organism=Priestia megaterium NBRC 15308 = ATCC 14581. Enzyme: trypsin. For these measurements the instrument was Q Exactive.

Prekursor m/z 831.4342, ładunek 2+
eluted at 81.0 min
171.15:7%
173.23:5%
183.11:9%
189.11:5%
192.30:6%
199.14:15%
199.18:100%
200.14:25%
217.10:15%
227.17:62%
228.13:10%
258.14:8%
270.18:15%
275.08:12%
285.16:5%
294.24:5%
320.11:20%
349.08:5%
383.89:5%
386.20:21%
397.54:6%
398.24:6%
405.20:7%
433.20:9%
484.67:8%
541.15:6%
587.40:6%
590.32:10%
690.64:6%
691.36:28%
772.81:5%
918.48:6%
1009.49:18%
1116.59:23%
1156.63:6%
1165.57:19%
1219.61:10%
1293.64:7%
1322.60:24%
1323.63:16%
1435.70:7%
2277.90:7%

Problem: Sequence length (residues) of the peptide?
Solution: 15 amino acid residues.

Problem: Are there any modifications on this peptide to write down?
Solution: Nope.

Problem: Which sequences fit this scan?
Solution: ILICCPTNITSVEQK, high, 99%

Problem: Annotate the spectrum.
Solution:
ion	m/z
a2+	199.18
b2+	227.17
y6+	691.36
internal-NI-CO	200.14
y12+	1322.60
y10+	1116.59
y3-H2O+	386.20
internal-ICC	320.11
internal-IC	217.10
internal-NI	228.13
y11+	1219.61
y5+	590.32
internal-LICC	433.20
y2-NH3+	258.14
y13+	1435.70
y8+	918.48
internal-IC-CO	189.11

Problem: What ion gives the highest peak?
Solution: The peak at m/z 199.18 comes from a2+, that is, the first 2 residues (IL), charge 1+, minus CO.

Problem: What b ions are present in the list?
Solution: b2.

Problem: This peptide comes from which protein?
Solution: Cell shape-determining protein MreB (mbl, A0A2A8SQ89), residues 98 to 112; it is shared, with other genes numbering 1.

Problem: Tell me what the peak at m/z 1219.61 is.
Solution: For m/z 1219.61, the assignment is y11+: the last 11 residues (CPTNITSVEQK), charge 1+.